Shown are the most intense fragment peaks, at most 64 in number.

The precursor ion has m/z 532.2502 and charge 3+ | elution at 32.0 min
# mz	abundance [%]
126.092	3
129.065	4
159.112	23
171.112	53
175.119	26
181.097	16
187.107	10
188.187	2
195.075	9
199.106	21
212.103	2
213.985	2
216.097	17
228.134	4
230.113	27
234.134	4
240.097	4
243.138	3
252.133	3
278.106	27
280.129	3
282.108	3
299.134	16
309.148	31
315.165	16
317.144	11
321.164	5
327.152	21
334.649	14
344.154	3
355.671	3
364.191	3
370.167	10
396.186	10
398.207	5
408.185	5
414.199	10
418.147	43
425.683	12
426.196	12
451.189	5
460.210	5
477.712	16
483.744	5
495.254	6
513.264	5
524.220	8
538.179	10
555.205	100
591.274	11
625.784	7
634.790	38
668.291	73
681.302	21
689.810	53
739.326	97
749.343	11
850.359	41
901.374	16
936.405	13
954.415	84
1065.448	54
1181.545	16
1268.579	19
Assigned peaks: 175.119 y1 +R, 418.147 y2 +Y[Phospho], 555.205 y3 +H, 278.106 y3^2, 668.291 y4 +L, 334.649 y4^2, 739.326 y5 +A, 370.167 y5^2, 954.415 y7 +SQ, 477.712 y7^2, 1181.545 y9 +VQ, 591.274 y9^2, 1268.579 y10 +S, 634.790 y10^2, 749.343 y12^2 +TQ, 199.106 b2 +PT, 414.199 b4 +QS, 513.264 b5 +V, 538.179 y3-17, 850.359 y6-17, 425.683 y6-17^2, 936.405 y7-18, 1065.448 y8-17, 625.784 y10-18^2, 689.810 y11-18^2, 181.097 b2-18, 396.186 b4-18, 495.254 b5-18, 171.112 a2, 159.112 internal SV-28, 187.107 internal SV, 212.103 internal TQ-18, 216.097 internal QS, 228.134 internal VQ, 230.113 internal TQ, 299.134 internal TQS-18, 315.165 internal QSV, 317.144 internal TQS, 344.154 internal QSQ
First choice: PTQSVQSQALHY[Phospho]R
Assignment confidence: secure
Formula: C65H104N21O24P; Monoisotopic mass: 1593.7301 Da; Intensity explained: 85%; Bond coverage: 11 of 12; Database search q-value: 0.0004; From protein: Serine/threonine-protein kinase TAO3 (TAOK3, Q9H2K8); Observed mass: 1593.729 Da; Residues the ladder does not order: S7-Q8

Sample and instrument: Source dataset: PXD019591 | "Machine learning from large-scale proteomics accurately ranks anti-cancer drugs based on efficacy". Derived from Homo sapiens. Sample details: material: cancer cell line. Protease used: trypsin. Note that the instrument was Q Exactive Plus.